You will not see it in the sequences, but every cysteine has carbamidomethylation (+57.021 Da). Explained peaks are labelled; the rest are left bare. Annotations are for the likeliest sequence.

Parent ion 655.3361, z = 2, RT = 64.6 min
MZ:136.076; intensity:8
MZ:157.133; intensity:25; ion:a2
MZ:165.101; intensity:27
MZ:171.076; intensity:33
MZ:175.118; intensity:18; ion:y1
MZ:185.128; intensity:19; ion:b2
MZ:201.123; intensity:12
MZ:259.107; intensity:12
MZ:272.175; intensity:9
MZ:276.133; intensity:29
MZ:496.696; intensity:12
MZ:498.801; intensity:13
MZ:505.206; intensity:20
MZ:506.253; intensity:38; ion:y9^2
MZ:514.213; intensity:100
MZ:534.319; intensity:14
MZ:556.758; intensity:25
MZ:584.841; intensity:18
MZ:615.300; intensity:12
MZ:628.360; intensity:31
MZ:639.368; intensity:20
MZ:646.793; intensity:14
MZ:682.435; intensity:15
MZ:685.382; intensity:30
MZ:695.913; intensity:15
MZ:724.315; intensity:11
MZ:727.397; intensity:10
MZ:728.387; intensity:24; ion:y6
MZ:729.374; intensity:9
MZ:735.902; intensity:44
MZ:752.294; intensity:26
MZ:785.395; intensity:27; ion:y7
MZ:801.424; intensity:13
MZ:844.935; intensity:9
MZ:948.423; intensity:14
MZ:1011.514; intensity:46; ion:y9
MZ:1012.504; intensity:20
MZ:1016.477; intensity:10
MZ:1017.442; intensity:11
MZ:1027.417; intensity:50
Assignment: ALNPEGGPNWVR, 80%
Measured neutral mass: 1308.658 Da

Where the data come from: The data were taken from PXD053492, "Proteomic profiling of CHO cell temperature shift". In terms of species, the sample is from Cricetulus griseus. Proteolytic enzyme: trypsin. Tandem mass spectra were obtained on Orbitrap Eclipse by means of HCD fragmentation.